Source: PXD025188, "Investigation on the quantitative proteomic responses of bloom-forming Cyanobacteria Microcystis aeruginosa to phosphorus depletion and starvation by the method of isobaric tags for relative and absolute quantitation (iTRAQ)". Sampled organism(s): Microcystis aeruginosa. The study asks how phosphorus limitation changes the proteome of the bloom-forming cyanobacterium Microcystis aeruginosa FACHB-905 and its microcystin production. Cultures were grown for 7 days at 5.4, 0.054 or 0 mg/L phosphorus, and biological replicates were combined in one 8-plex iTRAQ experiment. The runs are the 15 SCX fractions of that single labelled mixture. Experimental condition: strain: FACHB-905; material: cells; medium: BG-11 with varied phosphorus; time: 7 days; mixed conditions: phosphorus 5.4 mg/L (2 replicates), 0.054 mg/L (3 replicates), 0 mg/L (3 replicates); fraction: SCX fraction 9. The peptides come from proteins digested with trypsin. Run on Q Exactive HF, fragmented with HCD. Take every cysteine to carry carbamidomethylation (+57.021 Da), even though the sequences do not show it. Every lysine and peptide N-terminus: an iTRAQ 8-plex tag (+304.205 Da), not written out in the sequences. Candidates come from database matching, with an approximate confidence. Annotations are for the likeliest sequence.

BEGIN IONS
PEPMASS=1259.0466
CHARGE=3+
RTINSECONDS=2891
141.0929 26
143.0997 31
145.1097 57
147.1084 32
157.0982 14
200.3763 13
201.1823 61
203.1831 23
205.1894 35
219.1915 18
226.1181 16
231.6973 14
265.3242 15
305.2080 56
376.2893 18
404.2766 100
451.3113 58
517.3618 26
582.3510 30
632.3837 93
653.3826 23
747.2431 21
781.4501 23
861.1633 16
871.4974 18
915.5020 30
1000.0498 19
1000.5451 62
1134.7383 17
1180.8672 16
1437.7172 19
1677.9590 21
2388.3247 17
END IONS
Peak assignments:
| m/z | ion |
|---|---|
| 305.2080 | cleaved tag |
| 376.2893 | a1+ |
| 404.2766 | b1+ |
| 451.3113 | y1+ |
| 517.3618 | b2+ |
| 582.3510 | y2+ |
| 632.3837 | b3+ |
| 653.3826 | y3+ |
| 781.4501 | y4+ |
| 871.4974 | b10++ |
| 1000.0498 | b13++ |
| 1677.9590 | y13+ |
Match: VLN[Deamidated]GLKETYNSLGVPISSTVQAIQAMK (confidence 90%)
Chemical formula: C147[13C]21H284N41[15N]3O50S; Mass error: -5.0 ppm; Backbone bonds with an ion: 10 of 26; Source protein: Allophycocyanin beta subunit (apcB, B0JRU8); Protein positions: 108-134; Order taken from the database: G4-N10, S11-G13, P15-I23